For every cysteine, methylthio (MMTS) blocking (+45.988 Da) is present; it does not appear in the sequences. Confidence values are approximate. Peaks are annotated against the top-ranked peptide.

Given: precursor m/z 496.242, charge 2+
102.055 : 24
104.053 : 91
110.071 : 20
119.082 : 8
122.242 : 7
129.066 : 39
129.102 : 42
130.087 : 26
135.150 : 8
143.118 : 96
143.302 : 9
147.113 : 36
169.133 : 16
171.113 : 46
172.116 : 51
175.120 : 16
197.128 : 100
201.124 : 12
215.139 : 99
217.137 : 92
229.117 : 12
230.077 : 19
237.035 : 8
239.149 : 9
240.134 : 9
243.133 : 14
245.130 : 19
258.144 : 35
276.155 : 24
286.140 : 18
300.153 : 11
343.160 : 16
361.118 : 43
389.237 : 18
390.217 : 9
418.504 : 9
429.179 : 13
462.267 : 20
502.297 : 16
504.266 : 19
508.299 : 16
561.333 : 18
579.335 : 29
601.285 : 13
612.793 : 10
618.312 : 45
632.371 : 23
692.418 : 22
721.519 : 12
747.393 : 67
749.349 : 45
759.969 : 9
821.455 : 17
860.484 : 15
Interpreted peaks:
- 147.113: y_1
- 276.155: y_2
- 389.237: y_3
- 504.266: y_4
- 618.312: y_5
- 749.349: y_6
- 243.133: b_2
- 129.102: y_1-H2O
- 130.087: y_1-NH3
- 258.144: y_2-H2O
- 601.285: y_5-NH3
- 102.055: a_1
- 215.139: a_2
- 343.160: internal NDL
- 361.118: internal MND
- 104.053: Imm-M
Candidate peptides: {"EIMNDLEK": "99%"}
Calculated mass: 990.4692 Da; Matched intensity: 39%; Protein: DNA mismatch repair protein Msh2 (MSH2, P43246); Location: 483-490; Order not shown by the fragments: E1-I2

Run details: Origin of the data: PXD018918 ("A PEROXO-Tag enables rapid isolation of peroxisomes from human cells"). Origin (species): Homo sapiens. The study introduces a peroxisome-targeted 3XHA epitope tag (PEROXO-Tag) and an anti-HA immunoprecipitation workflow for rapid isolation of peroxisomes from HEK293T cells, characterised by proteomics. The sample: strain: HEK293T; material: whole-cell lysate; extract: none (whole-cell digest); pool: Control-PEROXO and HA-PEROXO cells combined, high pH fractionated. The protease used was trypsin. The mass spectrometer was Q Exactive HF-X.